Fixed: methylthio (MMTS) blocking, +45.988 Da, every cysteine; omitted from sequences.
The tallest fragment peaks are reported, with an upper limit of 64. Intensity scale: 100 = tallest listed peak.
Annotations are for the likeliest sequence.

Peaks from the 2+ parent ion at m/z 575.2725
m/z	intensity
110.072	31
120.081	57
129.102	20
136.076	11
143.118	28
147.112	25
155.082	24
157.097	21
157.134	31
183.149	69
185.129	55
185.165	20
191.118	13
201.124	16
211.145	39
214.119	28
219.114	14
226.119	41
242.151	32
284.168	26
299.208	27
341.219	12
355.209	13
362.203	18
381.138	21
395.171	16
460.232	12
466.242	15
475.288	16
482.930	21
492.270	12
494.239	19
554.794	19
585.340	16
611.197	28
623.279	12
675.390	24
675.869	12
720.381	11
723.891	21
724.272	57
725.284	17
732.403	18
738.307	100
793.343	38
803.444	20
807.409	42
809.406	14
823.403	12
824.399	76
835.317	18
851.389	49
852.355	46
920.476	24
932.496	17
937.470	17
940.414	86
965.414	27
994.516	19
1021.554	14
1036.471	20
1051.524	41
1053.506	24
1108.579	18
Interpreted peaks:
a2	157.134
b2	185.129
y3	381.138
y5	611.197
y6	724.272
b8-NH3	809.406
y7-NH3	835.317
y8	965.414
y9	1036.471
Match: IALQLDDGCR [very strong]
Mods: only the fixed ones
Chemical formula: C46H80N14O16S2
Calculated mass: 1148.5318 Da
Error: -1.2 ppm
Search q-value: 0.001
Protein match: Tether containing UBX domain for GLUT4 (Aspscr1, A6HLH6)
Position in protein: 94-103
Order not fixed by the main ion series: L3-Q4, G8-R10

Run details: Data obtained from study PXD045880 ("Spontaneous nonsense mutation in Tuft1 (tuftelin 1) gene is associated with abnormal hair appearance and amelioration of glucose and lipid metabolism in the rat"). organism=Rattus norvegicus. Sample conditions: strain: BXH6 recombinant inbred; material: liver; genotype: wild type. The digestion used trypsin. Instrument = Orbitrap Exploris 480; fragmentation = HCD.